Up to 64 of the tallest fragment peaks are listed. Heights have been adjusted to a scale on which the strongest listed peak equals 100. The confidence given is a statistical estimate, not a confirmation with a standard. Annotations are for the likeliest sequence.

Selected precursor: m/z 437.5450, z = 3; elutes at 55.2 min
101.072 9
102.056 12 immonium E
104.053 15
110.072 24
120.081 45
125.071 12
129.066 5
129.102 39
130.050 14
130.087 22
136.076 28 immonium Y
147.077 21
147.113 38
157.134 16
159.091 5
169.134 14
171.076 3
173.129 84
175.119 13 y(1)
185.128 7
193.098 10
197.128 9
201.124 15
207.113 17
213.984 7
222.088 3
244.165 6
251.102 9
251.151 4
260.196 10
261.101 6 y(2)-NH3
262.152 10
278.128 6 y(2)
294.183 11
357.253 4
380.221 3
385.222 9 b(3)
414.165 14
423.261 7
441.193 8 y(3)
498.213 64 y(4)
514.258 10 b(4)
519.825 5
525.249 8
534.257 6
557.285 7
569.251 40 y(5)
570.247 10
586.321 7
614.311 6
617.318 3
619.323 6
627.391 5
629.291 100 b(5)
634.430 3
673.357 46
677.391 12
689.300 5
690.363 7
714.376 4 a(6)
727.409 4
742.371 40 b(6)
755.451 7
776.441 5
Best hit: RLDEDLAGYCR
Assignment confidence: 99%
Mods: none
Error: +3.6 ppm
Share of listed intensity explained: 34%
Cleavages seen: 8 of 10
From protein: 2',3'-cyclic-nucleotide 3'-phosphodiesterase (Cnp, P16330)
Protein positions: 102-112
Species: Mus musculus
Observed mass: 1309.613 Da

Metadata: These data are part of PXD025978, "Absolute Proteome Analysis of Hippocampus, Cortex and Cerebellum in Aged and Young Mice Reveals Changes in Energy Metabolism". Sampled organism(s): Mus musculus. Experimental condition: strain: C57BL/10J; extract: SDS lysate, MED FASP LysC and trypsin digest. Protease for the digest: trypsin. MS instrument: Q Exactive HF | fragmentation: HCD.